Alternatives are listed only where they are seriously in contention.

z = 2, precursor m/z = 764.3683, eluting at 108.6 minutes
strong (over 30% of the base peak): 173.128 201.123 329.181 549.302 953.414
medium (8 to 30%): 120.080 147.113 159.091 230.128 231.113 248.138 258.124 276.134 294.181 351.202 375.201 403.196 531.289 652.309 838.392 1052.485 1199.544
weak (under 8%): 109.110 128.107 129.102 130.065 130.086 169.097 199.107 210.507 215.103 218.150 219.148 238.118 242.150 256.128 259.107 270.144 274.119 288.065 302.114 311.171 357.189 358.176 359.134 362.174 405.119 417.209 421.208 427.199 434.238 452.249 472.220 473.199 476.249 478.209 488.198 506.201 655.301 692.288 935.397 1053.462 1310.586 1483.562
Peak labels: y1 at 147.113 | y2 at 294.181 | y3 at 351.202 | y4 at 452.249 | y5 at 549.302 | y6 at 652.309 | y7 at 838.392 | y8 at 953.414 | y9 at 1052.485 | y10 at 1199.544 | b2 at 201.123 | b3 at 329.181 | b4 at 476.249 | y1-H2O at 129.102 | y1-NH3 at 130.086 | y4-H2O at 434.238 | y5-H2O at 531.289 | y11-NH3 at 1310.586 | y11-H2O²⁺ at 655.301 | b3-H2O at 311.171 | a2 at 173.128 | internal PT at 199.107 | internal VD at 215.103 | internal PTG-H2O at 238.118 | internal IQ at 242.150 | internal QF-CO at 248.138 | internal PTG at 256.128 | internal DW-CO at 274.119 | internal QF at 276.134 | internal DW at 302.114 | internal QFV at 375.201 | internal PTGF at 403.196 | internal DWC at 405.119 | internal WCPT at 488.198 | Imm-F at 120.080 | Imm-W at 159.091
Plausible peptides: {"SIQFVDWCPTGFK": "99%"}
PTMs: none
Formula: C72H102N16O19S
Calculated monoisotopic mass: 1526.7228 Da
Precursor mass error: -0.5 ppm
Matched intensity: 85%
Cleavages seen: 11 of 12
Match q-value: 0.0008
Neutral mass: 1526.722 Da

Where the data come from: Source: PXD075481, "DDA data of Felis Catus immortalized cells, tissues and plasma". This sample is of Felis catus origin. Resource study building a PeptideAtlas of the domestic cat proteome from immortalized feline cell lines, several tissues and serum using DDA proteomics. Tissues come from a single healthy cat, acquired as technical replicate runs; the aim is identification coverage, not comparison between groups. Experimental condition: material: brain tissue; health: healthy. Proteins were proteolysed with trypsin. The spectra come from Q Exactive HF, and fragmentation was by HCD.